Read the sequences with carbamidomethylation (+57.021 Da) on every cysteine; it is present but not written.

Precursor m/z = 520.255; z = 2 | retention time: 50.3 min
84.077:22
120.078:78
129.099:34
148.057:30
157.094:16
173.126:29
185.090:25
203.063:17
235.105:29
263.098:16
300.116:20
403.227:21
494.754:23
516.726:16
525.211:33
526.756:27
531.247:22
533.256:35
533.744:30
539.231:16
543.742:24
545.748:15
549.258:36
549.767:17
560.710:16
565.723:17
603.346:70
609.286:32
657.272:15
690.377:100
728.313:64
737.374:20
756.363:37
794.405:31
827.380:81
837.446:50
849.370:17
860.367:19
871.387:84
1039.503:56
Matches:
1. SDFSSLVER: 99%
Modified residues: none
Formula: C44H70N12O17
Calculated monoisotopic mass: 1038.4982 Da
Matched intensity: 29%
Source protein: Phosphomannomutase/phosphoglucomutase (CPM_0370, A0A1N5SY71)
Location: 379-387
Order not fixed by the main ion series: S1-D2, S5-L6, V7-R9
Matched peaks: 120.078 (F immonium) | 203.063 (b2) | 403.227 (y3) | 603.346 (y5) | 690.377 (y6) | 837.446 (y7) | 1039.503 (precursor)

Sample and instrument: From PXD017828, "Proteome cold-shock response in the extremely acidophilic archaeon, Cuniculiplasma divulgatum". The specimen is from Cuniculiplasma divulgatum. Cleaved with trypsin.